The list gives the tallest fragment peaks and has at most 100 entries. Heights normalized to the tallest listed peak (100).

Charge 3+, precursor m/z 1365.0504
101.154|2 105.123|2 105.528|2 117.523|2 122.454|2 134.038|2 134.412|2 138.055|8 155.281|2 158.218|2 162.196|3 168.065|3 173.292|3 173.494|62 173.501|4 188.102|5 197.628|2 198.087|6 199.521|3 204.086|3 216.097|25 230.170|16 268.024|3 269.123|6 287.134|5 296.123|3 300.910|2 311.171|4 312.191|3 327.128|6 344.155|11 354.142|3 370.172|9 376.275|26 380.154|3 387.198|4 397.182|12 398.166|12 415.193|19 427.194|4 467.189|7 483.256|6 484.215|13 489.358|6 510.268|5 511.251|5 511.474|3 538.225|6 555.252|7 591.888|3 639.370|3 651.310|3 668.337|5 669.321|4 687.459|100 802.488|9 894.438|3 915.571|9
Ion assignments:
* 376.275 = y1 +K(+229.16)
* 489.358 = y2 +I
* 687.459 = y4 +PT
* 802.488 = y5 +D
* 915.571 = y6 +L
* 216.097 = b2 +NT
* 287.134 = b3 +A
* 344.155 = b4 +G
* 415.193 = b5 +A
* 198.087 = b2-H2O
* 269.123 = b3-H2O
* 327.128 = b4-NH3
* 397.182 = b5-H2O
* 398.166 = b5-NH3
* 510.268 = b6-H2O
* 511.251 = b6-NH3
* 668.337 = b8-H2O
* 669.321 = b8-NH3
* 188.102 = a2
* 387.198 = a5
* 312.191 = internal-PTI
* 639.370 = internal-PTIVLD
* 230.170 = intact tag
Ranking:
#1 NTAGAISAPSESTETIIC(+57.02)K(+229.16)DEYEAPTIVLDPTIK(+229.16)	0.90
Precursor mass error: +1.6 ppm; Backbone bonds with an ion: 9 of 33

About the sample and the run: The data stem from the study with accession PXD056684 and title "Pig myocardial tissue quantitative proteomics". Taxon: Sus scrofa domesticus. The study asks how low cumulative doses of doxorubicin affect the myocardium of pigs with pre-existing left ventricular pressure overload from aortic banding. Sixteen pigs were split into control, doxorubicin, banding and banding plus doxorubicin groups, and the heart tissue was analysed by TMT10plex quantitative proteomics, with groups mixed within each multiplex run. Recorded for this sample: strain: Large White; material: myocardial tissue. Digest: trypsin. MS2 spectra: HCD, acquired on Orbitrap Fusion.